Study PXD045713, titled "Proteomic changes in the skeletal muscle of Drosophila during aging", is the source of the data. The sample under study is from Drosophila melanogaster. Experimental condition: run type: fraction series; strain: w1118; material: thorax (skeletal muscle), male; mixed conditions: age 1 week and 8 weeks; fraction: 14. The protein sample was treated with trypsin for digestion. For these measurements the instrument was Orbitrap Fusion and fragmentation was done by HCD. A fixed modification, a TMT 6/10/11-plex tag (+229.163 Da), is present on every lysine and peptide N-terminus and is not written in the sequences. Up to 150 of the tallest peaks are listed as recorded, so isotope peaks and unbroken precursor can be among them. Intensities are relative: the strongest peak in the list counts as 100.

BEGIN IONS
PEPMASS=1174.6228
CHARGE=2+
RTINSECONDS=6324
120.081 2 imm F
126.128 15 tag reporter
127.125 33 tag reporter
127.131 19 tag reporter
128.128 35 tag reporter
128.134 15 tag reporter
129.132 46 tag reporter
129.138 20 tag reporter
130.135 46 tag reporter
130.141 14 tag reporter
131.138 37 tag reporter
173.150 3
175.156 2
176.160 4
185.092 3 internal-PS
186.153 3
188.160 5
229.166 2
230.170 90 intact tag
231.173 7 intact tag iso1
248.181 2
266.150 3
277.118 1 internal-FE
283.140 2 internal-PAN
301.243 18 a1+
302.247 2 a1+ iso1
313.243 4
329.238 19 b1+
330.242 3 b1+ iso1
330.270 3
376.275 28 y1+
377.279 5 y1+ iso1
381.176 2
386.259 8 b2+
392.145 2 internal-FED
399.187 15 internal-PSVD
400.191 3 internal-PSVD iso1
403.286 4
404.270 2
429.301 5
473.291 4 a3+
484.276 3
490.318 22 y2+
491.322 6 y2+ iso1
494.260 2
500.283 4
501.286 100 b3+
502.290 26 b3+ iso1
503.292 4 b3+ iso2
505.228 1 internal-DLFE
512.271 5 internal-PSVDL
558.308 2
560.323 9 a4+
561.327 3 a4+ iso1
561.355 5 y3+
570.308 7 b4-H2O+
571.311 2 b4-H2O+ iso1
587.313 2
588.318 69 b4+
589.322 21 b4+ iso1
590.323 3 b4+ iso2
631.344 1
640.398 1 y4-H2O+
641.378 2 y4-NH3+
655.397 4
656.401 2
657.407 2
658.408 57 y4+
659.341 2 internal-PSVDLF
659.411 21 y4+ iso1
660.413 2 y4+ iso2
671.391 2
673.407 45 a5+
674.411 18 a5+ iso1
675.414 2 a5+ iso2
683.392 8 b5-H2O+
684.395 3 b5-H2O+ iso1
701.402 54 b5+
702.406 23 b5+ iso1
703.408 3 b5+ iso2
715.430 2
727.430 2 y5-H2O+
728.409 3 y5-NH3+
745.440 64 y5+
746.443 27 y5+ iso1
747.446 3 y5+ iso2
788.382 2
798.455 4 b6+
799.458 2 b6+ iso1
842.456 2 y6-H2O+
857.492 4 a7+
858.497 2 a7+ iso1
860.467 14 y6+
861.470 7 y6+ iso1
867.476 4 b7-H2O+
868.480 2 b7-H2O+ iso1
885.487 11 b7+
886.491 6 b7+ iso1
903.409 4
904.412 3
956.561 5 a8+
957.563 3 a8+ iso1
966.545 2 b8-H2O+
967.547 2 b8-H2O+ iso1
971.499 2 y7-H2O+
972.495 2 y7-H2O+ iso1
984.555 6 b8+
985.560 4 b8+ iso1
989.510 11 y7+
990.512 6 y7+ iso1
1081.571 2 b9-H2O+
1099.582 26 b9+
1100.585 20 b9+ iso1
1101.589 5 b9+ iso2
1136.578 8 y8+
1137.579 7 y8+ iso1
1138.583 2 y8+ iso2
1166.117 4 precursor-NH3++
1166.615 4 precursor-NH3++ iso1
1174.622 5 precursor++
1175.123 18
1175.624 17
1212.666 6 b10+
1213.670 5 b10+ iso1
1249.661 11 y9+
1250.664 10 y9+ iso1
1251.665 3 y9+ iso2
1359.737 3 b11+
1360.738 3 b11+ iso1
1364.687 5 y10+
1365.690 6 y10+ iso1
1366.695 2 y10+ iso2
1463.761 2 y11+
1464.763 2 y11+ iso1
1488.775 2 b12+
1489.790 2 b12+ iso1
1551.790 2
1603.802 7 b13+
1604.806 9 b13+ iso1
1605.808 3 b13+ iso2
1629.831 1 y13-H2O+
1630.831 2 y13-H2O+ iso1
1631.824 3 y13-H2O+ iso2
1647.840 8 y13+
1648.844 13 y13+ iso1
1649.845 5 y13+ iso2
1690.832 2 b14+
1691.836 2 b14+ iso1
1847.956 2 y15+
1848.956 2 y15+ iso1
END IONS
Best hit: VGDSLPSVDLFEDSPANK 99%
Mods: only the fixed ones | Calculated mass: 2347.2313 Da | Share of listed intensity explained: 93% | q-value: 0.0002 | From protein: Peroxiredoxin-5 (Prx5, Q960M4) | Location: 37-54 | Species: Drosophila melanogaster | Observed mass: 2347.231 Da